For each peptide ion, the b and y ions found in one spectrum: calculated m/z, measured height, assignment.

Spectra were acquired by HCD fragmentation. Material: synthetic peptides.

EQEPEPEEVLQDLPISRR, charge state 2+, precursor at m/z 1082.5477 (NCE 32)
175.119 260 y1
258.108 100 b2
331.220 10 y2
387.151 80 b3
418.252 20 y3
549.325 20 y9(2+)
598.859 90 y10(2+)
613.246 40 b5
628.389 120 y5
663.380 160 y11(2+)
741.473 909 y6
776.428 969 y13(2+)
856.500 40 y7
889.476 999 y15(2+)
953.997 60 y16(2+)
968.384 40 b8
984.559 30 y8
1018.026 200 y17(2+)
1097.643 40 y9
1180.537 30 b10
1196.711 60 y10
1325.754 40 y11
1423.622 80 b12
1551.849 30 y13
1989.976 40 b17

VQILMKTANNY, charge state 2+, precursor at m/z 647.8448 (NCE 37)
182.081 60 y1
228.134 999 b2
296.124 40 y2
341.218 180 b3
410.167 10 y3
454.302 30 b4
710.347 50 y6
841.387 30 y7
954.471 20 y8

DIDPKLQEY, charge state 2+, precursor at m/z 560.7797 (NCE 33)
182.081 729 y1
229.118 500 b2
311.124 50 y2
344.145 230 b3
389.211 10 y6(2+)
405.721 10 b7(2+)
439.182 50 y3
441.198 30 b4
470.243 20 b8(2+)
552.266 50 y4
569.293 140 b5
682.377 110 b6
777.414 999 y6
810.436 200 b7
892.441 160 y7
939.478 130 b8

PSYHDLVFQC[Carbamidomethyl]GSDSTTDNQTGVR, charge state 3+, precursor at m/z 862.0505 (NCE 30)
175.119 160 y1
331.209 130 y3
432.257 320 y4
480.235 100 b8(2+)
544.264 140 b9(2+)
600.241 200 b5
674.358 559 y6
713.325 589 b6
789.385 420 y7
812.394 999 b7
890.433 490 y8
959.462 350 b8
991.480 430 y9
1078.512 589 y10
1087.521 190 b9
1193.539 400 y11
1280.571 140 y12
1337.593 370 y13
1497.623 160 y14

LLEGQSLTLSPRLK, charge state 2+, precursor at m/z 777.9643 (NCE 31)
147.113 110 y1
227.175 519 b2
356.218 110 b3
513.351 490 y4
541.298 40 b5
600.383 729 y5
628.330 30 b6
664.880 400 y12(2+)
713.467 410 y6
721.422 170 y13(2+)
814.515 999 y7
927.599 430 y8
1014.631 909 y9
1142.689 150 y10
1199.711 609 y11
1328.753 470 y12

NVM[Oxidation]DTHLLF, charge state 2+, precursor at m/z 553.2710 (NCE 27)
166.086 539 y1
214.119 509 b2
279.170 220 y2
357.647 180 b6(2+)
361.154 90 b3
392.254 20 y3
414.189 350 b7(2+)
476.181 20 b4
496.250 120 y8(2+)
529.313 60 y4
577.229 30 b5
630.361 120 y5
714.288 230 b6
745.388 220 y6
827.372 370 b7
892.423 999 y7
940.456 200 b8

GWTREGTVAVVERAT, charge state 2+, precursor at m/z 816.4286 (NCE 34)
120.066 68 y1
191.103 68 y2
244.108 576 b2
345.156 85 b3
347.204 508 y3
444.222 68 b8(2+)
473.272 85 y9(2+)
476.246 135 y4
479.741 220 b9(2+)
501.257 237 b4
529.275 102 b10(2+)
575.315 254 y5
578.809 17 b11(2+)
630.299 135 b5
644.354 135 y12(2+)
674.383 152 y6
687.321 34 b6
694.878 135 y13(2+)
721.381 999 b13(2+)
745.420 372 y7
756.900 288 b14(2+)
787.918 34 y14(2+)
788.369 85 b7
844.489 220 y8
887.437 203 b8
945.536 135 y9
958.474 559 b9
1002.558 542 y10
1057.542 559 b10
1131.600 423 y11
1156.611 254 b11
1285.654 271 b12

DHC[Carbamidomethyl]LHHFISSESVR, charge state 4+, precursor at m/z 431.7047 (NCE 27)
175.119 400 y1
181.113 80 y3(2+)
253.093 190 b2
274.187 200 y2
289.151 20 y5(2+)
332.667 20 y6(2+)
361.219 999 y3
383.175 80 b9(3+)
400.666 470 b6(2+)
413.124 50 b3
474.201 659 b7(2+)
490.262 320 y4
530.743 290 b8(2+)
574.259 100 b9(2+)
577.294 170 y5
617.775 70 b10(2+)
663.267 100 b5
664.326 140 y6
682.296 20 b11(2+)
800.326 80 b6
947.394 30 b7

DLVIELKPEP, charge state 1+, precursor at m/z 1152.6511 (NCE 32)
116.071 10 y1
229.118 390 b2
328.187 999 b3
342.166 160 y3
441.271 509 b4
470.261 250 y4
570.313 759 b5
583.345 50 y5
683.397 160 b6
712.388 30 y6
825.472 20 y7
908.545 50 b8
1037.588 70 b9

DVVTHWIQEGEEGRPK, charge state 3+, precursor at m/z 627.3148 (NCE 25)
147.113 30 y1
215.103 480 b2
244.166 90 y2
293.669 70 y5(2+)
314.171 140 b3
358.190 60 y6(2+)
369.682 30 b6(2+)
386.701 260 y7(2+)
415.219 60 b4
451.222 150 y8(2+)
457.288 200 y4
490.253 130 b8(2+)
515.252 150 y9(2+)
552.278 60 b5
554.775 90 b9(2+)
571.794 30 y10(2+)
583.285 80 b10(2+)
586.331 290 y5
647.807 40 b11(2+)
664.833 180 y11(2+)
712.328 30 b12(2+)
715.373 150 y6
733.363 290 y12(2+)
738.357 150 b6
772.395 420 y7
783.887 759 y13(2+)
818.889 80 b14(2+)
833.421 999 y14(2+)
851.441 310 b7
901.437 300 y8
979.500 150 b8
1029.496 80 y9
1108.542 70 b9
1165.564 30 b10

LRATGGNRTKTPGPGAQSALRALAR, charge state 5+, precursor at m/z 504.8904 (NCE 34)
175.119 180 y1
246.156 20 y2
270.192 20 b2
350.235 10 y6(2+)
359.240 20 y3
385.753 30 y7(2+)
386.223 80 b11(3+)
404.239 420 y12(3+)
413.736 40 b8(2+)
418.574 40 b12(3+)
423.246 30 y13(3+)
429.269 140 y8(2+)
430.277 60 y4
437.581 70 b13(3+)
455.597 110 y14(3+)
464.260 40 b9(2+)
469.932 30 b14(3+)
488.939 10 b15(3+)
489.279 20 y15(3+)
493.299 180 y9(2+)
499.299 20 b5
512.618 20 b16(3+)
528.307 230 b10(2+)
528.817 330 y10(2+)
555.304 20 b17(3+)
556.320 40 b6
557.328 999 y11(2+)
578.831 120 b11(2+)
605.854 609 y12(2+)
627.357 20 b12(2+)
634.365 549 y13(2+)
655.868 340 b13(2+)
670.363 20 b7
682.891 140 y14(2+)
732.905 10 b15(2+)
733.415 20 y15(2+)
768.424 10 b16(2+)